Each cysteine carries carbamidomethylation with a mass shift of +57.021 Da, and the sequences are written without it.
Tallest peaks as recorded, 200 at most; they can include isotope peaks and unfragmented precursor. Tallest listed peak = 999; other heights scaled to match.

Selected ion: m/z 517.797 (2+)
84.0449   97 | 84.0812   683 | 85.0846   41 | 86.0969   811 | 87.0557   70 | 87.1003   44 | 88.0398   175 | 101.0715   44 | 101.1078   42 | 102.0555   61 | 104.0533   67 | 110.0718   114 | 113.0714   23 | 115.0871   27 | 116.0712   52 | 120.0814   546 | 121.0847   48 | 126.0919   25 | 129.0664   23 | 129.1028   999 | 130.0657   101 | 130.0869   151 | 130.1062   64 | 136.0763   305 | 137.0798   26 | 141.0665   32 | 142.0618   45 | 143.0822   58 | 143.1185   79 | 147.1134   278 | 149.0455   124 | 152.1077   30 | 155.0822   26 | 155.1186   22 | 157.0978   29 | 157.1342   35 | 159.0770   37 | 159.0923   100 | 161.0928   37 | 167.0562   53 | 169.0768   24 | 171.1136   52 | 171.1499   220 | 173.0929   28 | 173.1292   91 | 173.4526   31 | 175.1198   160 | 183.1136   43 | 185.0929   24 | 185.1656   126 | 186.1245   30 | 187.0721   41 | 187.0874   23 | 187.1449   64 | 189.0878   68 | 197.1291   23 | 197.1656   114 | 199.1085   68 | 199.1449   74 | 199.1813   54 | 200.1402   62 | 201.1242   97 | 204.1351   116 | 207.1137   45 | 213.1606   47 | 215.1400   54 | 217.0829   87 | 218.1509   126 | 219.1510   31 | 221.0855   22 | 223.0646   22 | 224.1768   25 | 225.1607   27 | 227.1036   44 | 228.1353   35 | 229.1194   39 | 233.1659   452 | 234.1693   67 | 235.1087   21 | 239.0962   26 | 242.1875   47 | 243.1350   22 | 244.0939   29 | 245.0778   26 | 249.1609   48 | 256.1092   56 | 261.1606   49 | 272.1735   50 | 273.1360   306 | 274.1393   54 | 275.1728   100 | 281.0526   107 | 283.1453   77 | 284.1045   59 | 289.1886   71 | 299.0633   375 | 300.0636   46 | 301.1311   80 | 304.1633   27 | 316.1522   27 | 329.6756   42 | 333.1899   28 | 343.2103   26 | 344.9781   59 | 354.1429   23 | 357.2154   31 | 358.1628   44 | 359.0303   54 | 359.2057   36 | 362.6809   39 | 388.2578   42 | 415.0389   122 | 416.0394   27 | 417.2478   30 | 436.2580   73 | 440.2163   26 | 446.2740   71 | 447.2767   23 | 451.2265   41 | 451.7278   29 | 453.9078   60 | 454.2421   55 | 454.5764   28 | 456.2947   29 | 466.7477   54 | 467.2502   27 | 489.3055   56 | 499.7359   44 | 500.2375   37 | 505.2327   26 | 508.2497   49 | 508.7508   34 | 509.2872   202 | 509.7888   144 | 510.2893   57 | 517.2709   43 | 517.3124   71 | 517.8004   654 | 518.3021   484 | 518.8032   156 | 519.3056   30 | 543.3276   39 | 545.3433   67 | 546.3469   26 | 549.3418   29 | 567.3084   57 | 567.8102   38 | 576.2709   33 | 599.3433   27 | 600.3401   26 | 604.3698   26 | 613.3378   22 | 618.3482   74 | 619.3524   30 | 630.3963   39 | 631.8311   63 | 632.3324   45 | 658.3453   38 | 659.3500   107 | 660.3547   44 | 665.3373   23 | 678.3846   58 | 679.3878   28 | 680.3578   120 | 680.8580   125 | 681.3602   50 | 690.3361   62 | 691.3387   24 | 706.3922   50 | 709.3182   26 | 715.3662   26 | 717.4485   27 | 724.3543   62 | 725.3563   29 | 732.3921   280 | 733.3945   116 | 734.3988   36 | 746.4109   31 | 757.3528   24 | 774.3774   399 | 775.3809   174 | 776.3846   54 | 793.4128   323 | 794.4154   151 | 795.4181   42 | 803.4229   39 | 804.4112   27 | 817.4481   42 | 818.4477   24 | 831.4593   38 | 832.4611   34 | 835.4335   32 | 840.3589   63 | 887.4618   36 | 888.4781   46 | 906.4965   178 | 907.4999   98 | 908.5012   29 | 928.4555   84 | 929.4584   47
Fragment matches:
imm(E-H2O)	84.0449
imm(K-NH3)	84.0812
imm(K-NH3) isotope	85.0846
imm(L/I)	86.0969
imm(L/I) isotope	87.1003
imm(D)	88.0398
a1	101.1078
imm(E)	102.0555
imm(F)	120.0814
imm(F) isotope	121.0847
y1-H2O	129.1028
y1-NH3	130.0869
y1-H2O isotope	130.1062
y1	147.1134
y2-H2O	200.1402
y2-NH3	201.1242
y2	218.1509
b2-H2O	224.1768
b2-NH3	225.1607
b2	242.1875
y5 2+	275.1728
y3	289.1886
b3	357.2154
internal-IDE	358.1628
y4	436.2580
internal-DEIF	505.2327
precursor-NH3 2+	509.2872
precursor-NH3 2+ isotope	509.7888
precursor-NH3 2+ 2nd isotope	510.2893
precursor 2+	517.8004
precursor 2+ isotope	518.3021
precursor 2+ 2nd isotope	518.8032
precursor 2+ 3rd isotope	519.3056
y5	549.3418
b5	599.3433
y6	678.3846
y6 isotope	679.3878
b6	746.4109
y7	793.4128
y7 isotope	794.4154
y7 2nd isotope	795.4181
b7	817.4481
b7 isotope	818.4477
b8	888.4781
y8	906.4965
y8 isotope	907.4999
y8 2nd isotope	908.5012
Proposed sequence: KIDEIFAAK, 0.90; KIDELFAAK, 0.10
Leucine and isoleucine cannot be told apart here.
Explained intensity: 44%
Bond coverage: 8 of 8
Order taken from the database: none

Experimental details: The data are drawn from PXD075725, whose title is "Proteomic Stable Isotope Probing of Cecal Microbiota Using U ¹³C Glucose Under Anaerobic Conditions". Conditions of this sample: organism: mouse cecal microbiota; treatment: 100% U-13C glucose labelling; medium: deoxygenated M9 medium with 0.3 g/L sodium thioglycolate; setting: anaerobic incubation. The proteins underwent trypsin digestion. These are HCD spectra acquired on Orbitrap Fusion Lumos.